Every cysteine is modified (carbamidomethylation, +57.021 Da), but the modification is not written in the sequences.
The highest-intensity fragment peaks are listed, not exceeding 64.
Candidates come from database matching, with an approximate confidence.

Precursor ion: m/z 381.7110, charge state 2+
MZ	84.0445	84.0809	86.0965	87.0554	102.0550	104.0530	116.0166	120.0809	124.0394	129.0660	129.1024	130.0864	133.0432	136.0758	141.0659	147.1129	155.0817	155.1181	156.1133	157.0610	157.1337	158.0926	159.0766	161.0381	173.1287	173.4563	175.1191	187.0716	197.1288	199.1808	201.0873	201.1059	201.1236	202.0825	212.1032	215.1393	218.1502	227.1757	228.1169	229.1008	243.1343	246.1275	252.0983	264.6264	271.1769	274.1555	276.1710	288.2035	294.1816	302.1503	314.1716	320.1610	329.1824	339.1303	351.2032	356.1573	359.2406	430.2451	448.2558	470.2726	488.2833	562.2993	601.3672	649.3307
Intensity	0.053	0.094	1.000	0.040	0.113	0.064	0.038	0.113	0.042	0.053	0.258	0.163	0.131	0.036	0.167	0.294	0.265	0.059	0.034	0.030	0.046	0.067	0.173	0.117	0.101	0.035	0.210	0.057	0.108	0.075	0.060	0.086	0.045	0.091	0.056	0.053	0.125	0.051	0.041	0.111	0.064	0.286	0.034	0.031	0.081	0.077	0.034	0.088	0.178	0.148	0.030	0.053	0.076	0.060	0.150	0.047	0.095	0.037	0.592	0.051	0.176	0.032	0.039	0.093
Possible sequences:
1) ISNPGFK [0.99]
Chemical formula: C35H55N9O10 | Calculated monoisotopic mass: 761.4072 Da | Intensity explained: 47% | Bond coverage: 6 of 6 | Source protein: Nicotinate phosphoribosyltransferase (pncB, D5RBZ8) | Species: Fusobacterium nucleatum | Measured neutral mass: 761.407 Da | Residues whose order the peaks leave open: none
Peaks accounted for:
ion	m/z
immonium L/I	86.0965
y(4)	448.2558
y(1)	147.1129
y(1)-H2O	129.1024
y(2)	294.1816
y(1)-NH3	130.0864
y(3)	351.2032
internal PGF	302.1503
immonium F	120.0809
a(2)	173.1287
immonium K-NH3	84.0809
y(6)	649.3307
internal SNPG	356.1573
b(2)	201.1236
immonium N	87.0554
y(4)-H2O	430.2451
y(2)-H2O	276.1710
y(5)	562.2993

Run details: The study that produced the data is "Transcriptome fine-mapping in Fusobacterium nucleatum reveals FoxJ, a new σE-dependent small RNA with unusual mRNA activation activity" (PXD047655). Sample organism: Fusobacterium nucleatum subsp. nucleatum ATCC 23726. Sample details: strain: ATCC 23726; material: cells; genome: NZ_CP028109.1. The enzyme used for digestion was trypsin. Recorded with HCD fragmentation (instrument: Orbitrap Fusion).